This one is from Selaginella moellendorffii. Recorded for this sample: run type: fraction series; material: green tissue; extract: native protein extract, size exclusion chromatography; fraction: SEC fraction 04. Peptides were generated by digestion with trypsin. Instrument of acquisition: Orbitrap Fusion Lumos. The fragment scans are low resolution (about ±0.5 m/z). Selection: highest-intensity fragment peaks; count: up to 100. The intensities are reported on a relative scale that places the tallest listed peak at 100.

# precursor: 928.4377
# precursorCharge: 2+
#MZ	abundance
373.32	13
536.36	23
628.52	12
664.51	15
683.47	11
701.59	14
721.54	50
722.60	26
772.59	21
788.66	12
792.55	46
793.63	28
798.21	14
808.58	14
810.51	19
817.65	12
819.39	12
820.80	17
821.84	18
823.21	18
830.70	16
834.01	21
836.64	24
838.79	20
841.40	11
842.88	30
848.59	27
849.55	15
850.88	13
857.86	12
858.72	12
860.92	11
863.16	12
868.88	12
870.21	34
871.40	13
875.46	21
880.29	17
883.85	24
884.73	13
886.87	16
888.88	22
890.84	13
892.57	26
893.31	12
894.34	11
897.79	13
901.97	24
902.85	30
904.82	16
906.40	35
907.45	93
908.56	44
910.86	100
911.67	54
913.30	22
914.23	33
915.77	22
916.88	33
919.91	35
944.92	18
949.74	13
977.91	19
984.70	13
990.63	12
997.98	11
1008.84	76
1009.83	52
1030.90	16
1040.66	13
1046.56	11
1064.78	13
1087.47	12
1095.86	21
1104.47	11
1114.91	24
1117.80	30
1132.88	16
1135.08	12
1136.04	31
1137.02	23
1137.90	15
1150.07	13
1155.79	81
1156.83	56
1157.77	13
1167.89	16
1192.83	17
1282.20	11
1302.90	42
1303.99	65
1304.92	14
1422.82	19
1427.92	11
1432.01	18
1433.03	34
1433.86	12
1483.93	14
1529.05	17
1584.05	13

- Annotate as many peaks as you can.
  373.32,y3
536.36,y4 or b5-H2O
664.51,y5
683.47,b6-H2O
701.59,b6
721.54,y6
722.60,y6 isotope
792.55,y7
793.63,y7 isotope
798.21,y13 2+
848.59,b7
849.55,b7 isotope
907.45,y8
908.56,y8 isotope
919.91,precursor-H2O 2+
949.74,b8
1008.84,y9
1009.83,y9 isotope
1046.56,b9-H2O
1064.78,b9
1155.79,y10
1156.83,y10 isotope
1192.83,b11
1302.90,y11
1432.01,y12
1483.93,b13

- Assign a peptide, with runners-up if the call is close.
  GFGYEFFTDAGQYVVR (0.99)

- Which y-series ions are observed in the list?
  y3, y5, y6, y7, y8, y9, y10, y11, y12 and y13.

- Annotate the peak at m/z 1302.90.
  The peak at m/z 1302.90 is y11: the last 11 residues (FFTDAGQYVVR), charge 1+.

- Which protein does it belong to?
  Phospholipid scramblase (SELMODRAFT_116750, D8SGN4), residues 128 to 143; the same sequence is also encoded elsewhere (other genes: 1).

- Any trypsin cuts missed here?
  Missed cleavages: none.